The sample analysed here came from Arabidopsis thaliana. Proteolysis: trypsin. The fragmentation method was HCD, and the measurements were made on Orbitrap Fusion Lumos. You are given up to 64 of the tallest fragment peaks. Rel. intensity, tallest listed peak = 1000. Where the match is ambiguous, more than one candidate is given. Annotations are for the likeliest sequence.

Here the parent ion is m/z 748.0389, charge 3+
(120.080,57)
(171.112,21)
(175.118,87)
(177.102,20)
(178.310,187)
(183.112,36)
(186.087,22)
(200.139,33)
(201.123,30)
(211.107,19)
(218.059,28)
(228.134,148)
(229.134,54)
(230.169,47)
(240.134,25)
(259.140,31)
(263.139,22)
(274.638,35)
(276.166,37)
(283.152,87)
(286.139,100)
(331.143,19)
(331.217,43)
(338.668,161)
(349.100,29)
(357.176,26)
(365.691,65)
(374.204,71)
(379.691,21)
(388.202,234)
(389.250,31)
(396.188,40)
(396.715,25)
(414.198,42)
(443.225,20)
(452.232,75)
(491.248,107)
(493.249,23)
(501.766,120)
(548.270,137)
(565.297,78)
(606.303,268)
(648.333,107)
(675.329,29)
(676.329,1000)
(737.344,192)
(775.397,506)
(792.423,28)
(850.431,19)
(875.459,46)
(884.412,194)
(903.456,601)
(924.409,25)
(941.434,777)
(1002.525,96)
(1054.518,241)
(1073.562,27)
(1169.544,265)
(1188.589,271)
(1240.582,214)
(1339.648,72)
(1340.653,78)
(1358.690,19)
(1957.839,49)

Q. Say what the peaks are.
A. imm F 120.080; internal-VA 171.112; y1 175.118; internal-GQ 186.087; internal-QV-28 200.139; internal-C[Carbamidomethyl]G 218.059; internal-QV 228.134; intact tag 230.169; y2-17 259.140; y2 276.166; internal-VAD 286.139; internal-GC[Carbamidomethyl]L 331.143; b1 331.217; internal-MGC[Carbamidomethyl] 349.100; internal-ADIG 357.176; y3 389.250; internal-QVAD 414.198; b2 491.248; b3 548.270; y5 606.303; a4 648.333; b4 676.329; y6 737.344; b5 775.397; a6 875.459; y7 884.412; b6 903.456; y8-17 924.409; y8 941.434; b7 1002.525; y9 1054.518; b8 1073.562; y10 1169.544; b9 1188.589; y11 1240.582; y12 1339.648; y12 iso1 1340.653; b11 1358.690

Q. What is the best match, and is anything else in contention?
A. [TMT6plex]-TC[Carbamidomethyl]GQVQVADIGFMGC[Carbamidomethyl]LTR
Confidence: 0.99

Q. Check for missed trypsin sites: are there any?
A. None were missed.